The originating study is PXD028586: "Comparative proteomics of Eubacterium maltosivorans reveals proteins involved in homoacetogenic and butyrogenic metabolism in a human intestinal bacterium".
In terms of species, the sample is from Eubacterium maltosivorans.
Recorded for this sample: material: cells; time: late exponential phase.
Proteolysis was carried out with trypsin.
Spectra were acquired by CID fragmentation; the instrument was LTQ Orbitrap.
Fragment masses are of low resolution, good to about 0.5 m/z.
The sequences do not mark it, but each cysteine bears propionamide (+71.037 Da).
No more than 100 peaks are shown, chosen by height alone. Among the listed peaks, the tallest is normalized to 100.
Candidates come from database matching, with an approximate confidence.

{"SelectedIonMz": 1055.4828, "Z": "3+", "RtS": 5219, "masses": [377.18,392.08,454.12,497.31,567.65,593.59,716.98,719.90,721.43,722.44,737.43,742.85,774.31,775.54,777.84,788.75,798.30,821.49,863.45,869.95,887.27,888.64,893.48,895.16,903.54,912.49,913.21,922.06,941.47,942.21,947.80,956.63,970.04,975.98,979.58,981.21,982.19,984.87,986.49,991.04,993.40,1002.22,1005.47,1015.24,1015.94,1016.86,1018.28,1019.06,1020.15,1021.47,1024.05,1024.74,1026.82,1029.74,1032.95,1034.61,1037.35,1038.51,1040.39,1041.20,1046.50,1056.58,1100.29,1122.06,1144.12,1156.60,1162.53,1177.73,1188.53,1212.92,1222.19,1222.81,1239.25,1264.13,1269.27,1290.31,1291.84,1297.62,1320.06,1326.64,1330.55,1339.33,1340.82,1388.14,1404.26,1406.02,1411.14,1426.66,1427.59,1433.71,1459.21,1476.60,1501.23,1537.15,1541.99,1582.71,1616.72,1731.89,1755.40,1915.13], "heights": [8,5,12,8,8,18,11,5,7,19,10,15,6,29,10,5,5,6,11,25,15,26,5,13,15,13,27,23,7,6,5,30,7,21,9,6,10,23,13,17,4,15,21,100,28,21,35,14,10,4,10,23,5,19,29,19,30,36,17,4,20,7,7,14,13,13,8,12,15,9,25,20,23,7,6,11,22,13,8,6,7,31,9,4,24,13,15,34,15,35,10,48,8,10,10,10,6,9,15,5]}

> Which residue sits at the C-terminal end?
Lysine, symbol K.

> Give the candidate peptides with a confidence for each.
LVMNLGYSHPVEM[Oxidation]EDPEGVETVCDGQTK
Confidence: very high

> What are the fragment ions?
ion	m/z
y_6	722.44
y_7	821.49
y_13	1433.71
y_16++	913.21
y_18++	1026.82
y_20++	1144.12
y_22++	1269.27
y_23++	1297.62
y_25++	1411.14
y_26++	1476.60
y_26+++	984.87
b_9	1015.24
b_14	1616.72
b_17++	979.58
b_20++	1122.06
b_22++	1222.19
b_26++	1459.21
b_7-NH3	774.31

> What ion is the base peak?
It is b_9 at m/z 1015.24: the first 9 residues (LVMNLGYSH), charge 1+.

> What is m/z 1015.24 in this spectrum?
The m/z 1015.24 peak is b_9, meaning the first 9 residues (LVMNLGYSH), charge 1+.

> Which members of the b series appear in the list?
b9, b14, b17, b20, b22 and b26.

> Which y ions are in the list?
y6, y7, y13, y16, y18, y20, y22, y23, y25 and y26.